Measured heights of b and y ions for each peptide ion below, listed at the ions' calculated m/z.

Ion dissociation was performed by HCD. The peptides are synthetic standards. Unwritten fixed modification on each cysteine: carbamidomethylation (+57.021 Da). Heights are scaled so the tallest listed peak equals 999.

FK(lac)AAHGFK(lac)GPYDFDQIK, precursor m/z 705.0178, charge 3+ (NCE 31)
147.113 : 786 [y1]
260.197 : 91 [y2]
342.677 : 167 [b6^2]
348.192 : 297 [b2]
388.255 : 494 [y3]
416.211 : 433 [b7^2]
490.266 : 335 [b4]
503.282 : 127 [y4]
513.251 : 980 [y8^2]
516.269 : 350 [b8^2]
544.780 : 601 [b9^2]
593.306 : 135 [b10^2]
650.351 : 202 [y5]
684.346 : 362 [b6]
715.354 : 344 [y11^2]
765.378 : 999 [y6]
831.415 : 327 [b7]
883.431 : 587 [y15^2]
927.428 : 238 [b15^2]
928.441 : 812 [y7]
1025.494 : 659 [y8]
1031.531 : 139 [b8]
1082.515 : 322 [y9]
1088.552 : 200 [b9]
1282.631 : 209 [y10]

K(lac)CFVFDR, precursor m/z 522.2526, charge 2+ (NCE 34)
175.119 : 711 [y1]
290.146 : 73 [y2]
437.214 : 301 [y3]
536.283 : 285 [y4]
683.351 : 999 [y5]

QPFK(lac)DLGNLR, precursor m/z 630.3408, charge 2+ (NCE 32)
175.119 : 338 [y1]
226.119 : 32 [b2]
288.203 : 119 [y2]
373.187 : 176 [b3]
402.246 : 83 [y3]
444.251 : 92 [y7^2]
459.267 : 585 [y4]
517.785 : 134 [y8^2]
566.311 : 97 [y9^2]
572.352 : 619 [y5]
687.378 : 999 [y6]
887.495 : 274 [y7]
972.479 : 3 [b8]
1034.563 : 477 [y8]
1085.563 : 8 [b9]
1131.616 : 19 [y9]

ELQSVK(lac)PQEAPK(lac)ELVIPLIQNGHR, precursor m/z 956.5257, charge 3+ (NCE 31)
175.119 : 362 [y1]
362.696 : 76 [y6^2]
371.193 : 172 [b3]
458.225 : 153 [b4]
467.764 : 242 [y8^2]
483.242 : 136 [y4]
556.285 : 50 [b9^2]
557.293 : 48 [b5]
611.301 : 91 [y5]
640.330 : 28 [b11^2]
724.385 : 120 [y6]
740.388 : 68 [b12^2]
757.409 : 176 [b6]
837.469 : 6 [y7]
843.489 : 157 [y14^2]
854.462 : 11 [b7]
879.007 : 39 [y15^2]
934.522 : 999 [y8]
1007.558 : 21 [y17^2]
1047.606 : 293 [y9]
1056.084 : 81 [y18^2]
1111.563 : 13 [b9]
1146.674 : 92 [y10]
1156.142 : 34 [y19^2]
1182.600 : 93 [b10]
1259.758 : 16 [y11]
1279.653 : 12 [b11]
1388.801 : 18 [y12]
1588.917 : 35 [y13]
1685.970 : 118 [y14]

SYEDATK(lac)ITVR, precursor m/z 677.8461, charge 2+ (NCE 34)
175.119 : 295 [y1]
251.103 : 422 [b2]
274.187 : 108 [y2]
375.235 : 350 [y3]
380.145 : 49 [b3]
395.245 : 35 [y6^2]
488.319 : 360 [y4]
495.172 : 57 [b4]
566.209 : 18 [b5]
688.435 : 396 [y5]
789.483 : 642 [y6]
860.520 : 539 [y7]
975.547 : 914 [y8]
1104.589 : 999 [y9]

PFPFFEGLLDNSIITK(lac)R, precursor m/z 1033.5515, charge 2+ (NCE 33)
175.119 : 273 [y1]
245.128 : 999 [b2]
342.181 : 105 [b3]
375.235 : 74 [y2]
476.283 : 270 [y3]
489.250 : 84 [b4]
589.367 : 174 [y4]
702.451 : 92 [y5]
765.361 : 53 [b6]
789.483 : 135 [y6]
903.526 : 509 [y7]
911.491 : 86 [y15^2]
1018.553 : 520 [y8]
1131.637 : 704 [y9]
1244.721 : 222 [y10]
1301.742 : 837 [y11]
1430.785 : 440 [y12]
1577.853 : 368 [y13]
1724.922 : 114 [y14]
1821.974 : 186 [y15]

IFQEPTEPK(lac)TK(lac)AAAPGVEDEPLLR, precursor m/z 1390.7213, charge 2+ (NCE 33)
175.119 : 227 [y1]
261.160 : 97 [b2]
288.203 : 62 [y2]
389.218 : 180 [b3]
498.340 : 496 [y4]
518.261 : 102 [b4]
627.382 : 405 [y5]
742.409 : 174 [y6]
1027.542 : 93 [y9]
1124.595 : 999 [y10]
1195.632 : 262 [y11]
1196.616 : 311 [y21^2]
1266.669 : 306 [y12]
1337.706 : 274 [y13]
1537.822 : 92 [y14]
1638.870 : 99 [y15]
1936.039 : 180 [y17]

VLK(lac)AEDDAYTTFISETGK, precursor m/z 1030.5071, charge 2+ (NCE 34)
147.113 : 256 [y1]
204.134 : 320 [y2]
213.160 : 336 [b2]
305.182 : 571 [y3]
413.276 : 853 [b3]
434.225 : 139 [y4]
484.313 : 105 [b4]
521.257 : 999 [y5]
634.341 : 326 [y6]
781.409 : 245 [y7]
882.457 : 195 [y8]
983.504 : 209 [y9]
1146.568 : 186 [y10]
1447.659 : 117 [y13]
1539.758 : 108 [b13]
1576.701 : 95 [y14]

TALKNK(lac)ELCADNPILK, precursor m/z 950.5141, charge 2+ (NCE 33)
147.113 : 302 [y1]
260.197 : 182 [y2]
373.281 : 100 [y3]
414.271 : 999 [b4]
770.441 : 152 [y7]
857.473 : 182 [b7]

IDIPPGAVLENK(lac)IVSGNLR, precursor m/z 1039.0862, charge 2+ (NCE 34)
175.119 : 92 [y1]
229.118 : 78 [b2]
288.203 : 51 [y2]
342.202 : 23 [b3]
402.246 : 7 [y3]
439.255 : 6 [b4]
459.267 : 49 [y4]
546.299 : 145 [y5]
645.368 : 118 [y6]
664.366 : 53 [b7]
758.452 : 106 [y7]
763.435 : 21 [b8]
819.962 : 140 [y15^2]
868.489 : 999 [y16^2]
958.568 : 69 [y8]
1005.562 : 6 [b10]
1072.611 : 166 [y9]
1201.654 : 206 [y10]
1314.738 : 291 [y11]
1413.806 : 128 [y12]
1484.843 : 45 [y13]
1541.865 : 94 [y14]
1638.917 : 338 [y15]
1735.970 : 81 [y16]

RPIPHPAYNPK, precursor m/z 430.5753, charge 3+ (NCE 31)
147.113 : 67 [y1]
232.653 : 92 [b4^2]
244.166 : 285 [y2]
254.161 : 100 [b2]
301.182 : 295 [b5^2]
345.184 : 999 [y6^2]
349.708 : 51 [b6^2]
358.208 : 71 [y3]
367.245 : 636 [b3]
385.227 : 104 [b7^2]
413.714 : 15 [y7^2]
462.240 : 23 [y8^2]
464.298 : 335 [b4]
466.759 : 79 [b8^2]
518.782 : 6 [y9^2]
521.272 : 248 [y4]
523.780 : 323 [b9^2]
567.309 : 8 [y10^2]
572.307 : 26 [b10^2]
592.309 : 367 [y5]
601.357 : 555 [b5]
689.362 : 610 [y6]
769.447 : 13 [b7]
826.421 : 24 [y7]
923.473 : 43 [y8]
932.510 : 5 [b8]

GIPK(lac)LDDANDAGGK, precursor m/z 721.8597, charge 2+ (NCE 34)
147.113 : 690 [y1]
171.113 : 107 [b2]
204.134 : 114 [y2]
261.156 : 180 [y3]
332.193 : 262 [y4]
447.220 : 80 [y5]
561.263 : 47 [y6]
632.300 : 154 [y7]
636.807 : 999 [y12^2]
747.327 : 145 [y8]
862.354 : 373 [y9]
975.438 : 600 [y10]
1175.554 : 185 [y11]
1272.607 : 184 [y12]

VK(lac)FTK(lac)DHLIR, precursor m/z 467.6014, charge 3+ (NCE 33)
175.119 : 999 [y1]
269.677 : 78 [y4^2]
288.203 : 261 [y2]
300.192 : 203 [b2]
327.190 : 26 [y5^2]
401.287 : 278 [y3]
427.248 : 210 [y6^2]
432.229 : 149 [b6^2]
477.772 : 614 [y7^2]
538.346 : 722 [y4]
551.306 : 377 [y8^2]
651.364 : 189 [y9^2]
653.373 : 684 [y5]
853.489 : 583 [y6]
954.537 : 621 [y7]
1101.605 : 183 [y8]